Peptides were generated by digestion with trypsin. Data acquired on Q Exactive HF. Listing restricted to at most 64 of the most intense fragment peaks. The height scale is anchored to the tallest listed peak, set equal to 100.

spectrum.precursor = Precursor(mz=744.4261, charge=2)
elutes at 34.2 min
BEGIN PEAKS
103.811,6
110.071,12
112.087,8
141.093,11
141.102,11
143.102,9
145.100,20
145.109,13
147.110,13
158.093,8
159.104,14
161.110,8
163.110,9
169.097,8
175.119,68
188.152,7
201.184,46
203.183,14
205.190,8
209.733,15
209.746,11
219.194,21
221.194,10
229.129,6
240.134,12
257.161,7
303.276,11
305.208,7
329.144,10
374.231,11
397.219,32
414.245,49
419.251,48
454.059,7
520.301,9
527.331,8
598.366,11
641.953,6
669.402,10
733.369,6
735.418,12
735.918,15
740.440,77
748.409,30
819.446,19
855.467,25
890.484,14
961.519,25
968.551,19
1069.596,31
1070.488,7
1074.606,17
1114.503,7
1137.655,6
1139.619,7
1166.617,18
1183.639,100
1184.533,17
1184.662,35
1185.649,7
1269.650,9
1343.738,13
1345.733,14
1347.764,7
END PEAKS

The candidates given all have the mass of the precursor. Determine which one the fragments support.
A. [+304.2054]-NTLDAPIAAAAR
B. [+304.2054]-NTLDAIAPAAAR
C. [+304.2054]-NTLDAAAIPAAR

Answer: C, [+304.2054]-NTLDAAAIPAAR.

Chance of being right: 99%
Ions assigned: 175.119 [y1], 414.245 [y4], 527.331 [y5], 598.366 [y6], 669.402 [y7], 740.440 [y8], 855.467 [y9], 968.551 [y10], 1069.596 [y11], 419.251 [b1], 520.301 [b2], 748.409 [b4], 819.446 [b5], 890.484 [b6], 961.519 [b7], 1074.606 [b8], 158.093 [y1-NH3], 229.129 [y2-NH3], 397.219 [y4-NH3], 735.418 [precursor-H2O++], 735.918 [precursor-NH3++], 141.102 [internal PA-CO], 169.097 [internal PA], 240.134 [internal PAA], 329.144 [internal DAAA], 112.087 [imm. R-NH3]